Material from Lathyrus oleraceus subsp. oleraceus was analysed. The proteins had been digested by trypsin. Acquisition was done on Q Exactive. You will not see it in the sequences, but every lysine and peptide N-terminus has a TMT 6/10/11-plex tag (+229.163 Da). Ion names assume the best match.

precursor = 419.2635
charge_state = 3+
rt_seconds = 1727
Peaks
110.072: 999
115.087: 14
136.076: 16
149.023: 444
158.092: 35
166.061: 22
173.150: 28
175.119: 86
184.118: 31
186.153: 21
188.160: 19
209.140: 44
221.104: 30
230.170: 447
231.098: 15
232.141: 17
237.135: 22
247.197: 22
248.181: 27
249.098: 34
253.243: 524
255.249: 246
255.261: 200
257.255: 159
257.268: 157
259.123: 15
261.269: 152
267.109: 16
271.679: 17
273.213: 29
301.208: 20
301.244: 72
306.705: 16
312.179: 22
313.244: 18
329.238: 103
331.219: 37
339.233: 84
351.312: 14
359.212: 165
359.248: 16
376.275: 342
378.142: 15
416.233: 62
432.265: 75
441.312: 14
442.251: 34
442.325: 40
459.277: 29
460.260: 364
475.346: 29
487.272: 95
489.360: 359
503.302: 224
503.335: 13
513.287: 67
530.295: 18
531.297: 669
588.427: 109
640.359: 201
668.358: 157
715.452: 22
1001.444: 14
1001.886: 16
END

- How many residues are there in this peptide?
  Its length is 7 residues.

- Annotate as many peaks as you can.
  y1 +K 376.275; y2 +L 489.360; y3 +V 588.427; b1 +E 359.212; b2 +T 460.260; b3 +A 531.297; b4 +H 668.358; y1-NH3 359.248; b2-H2O 442.251; b3-H2O 513.287; a1 331.219; a2 432.265; a3 503.302; a4 640.359; HV-CO internal 209.140; HV internal 237.135; imm. H 110.072; tag ion 230.170

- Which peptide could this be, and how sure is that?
  ETAHVLK, 99%

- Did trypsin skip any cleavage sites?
  None.

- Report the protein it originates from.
  Plant/T31B5-30 protein (KIW84_023854, A0A9D5BCE7, Pisum sativum), residues 256 to 262.